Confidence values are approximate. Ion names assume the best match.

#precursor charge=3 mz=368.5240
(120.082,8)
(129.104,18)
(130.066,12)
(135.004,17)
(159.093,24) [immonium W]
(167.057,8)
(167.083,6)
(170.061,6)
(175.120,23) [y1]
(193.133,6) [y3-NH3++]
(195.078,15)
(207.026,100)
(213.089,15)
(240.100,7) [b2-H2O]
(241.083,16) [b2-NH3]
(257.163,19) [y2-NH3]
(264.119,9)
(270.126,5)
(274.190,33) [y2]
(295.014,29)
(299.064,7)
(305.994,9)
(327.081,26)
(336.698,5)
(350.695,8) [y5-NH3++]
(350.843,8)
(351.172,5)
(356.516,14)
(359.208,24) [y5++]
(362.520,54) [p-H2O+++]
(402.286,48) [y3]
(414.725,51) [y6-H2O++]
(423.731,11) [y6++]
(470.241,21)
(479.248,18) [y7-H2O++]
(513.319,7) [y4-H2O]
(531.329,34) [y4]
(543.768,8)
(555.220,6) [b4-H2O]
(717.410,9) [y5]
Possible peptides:
#1 QEEWEKVR: confident, 99%
PTMs: none; Elemental formula: C48H74N14O16; Calculated mass: 1102.5407 Da; Matched intensity: 53%; Cleavages seen: 6 of 7; Measured neutral mass: 1102.550 Da

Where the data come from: The sample was prepared from Homo sapiens. Proteins were digested with trypsin. The fragmentation method was HCD.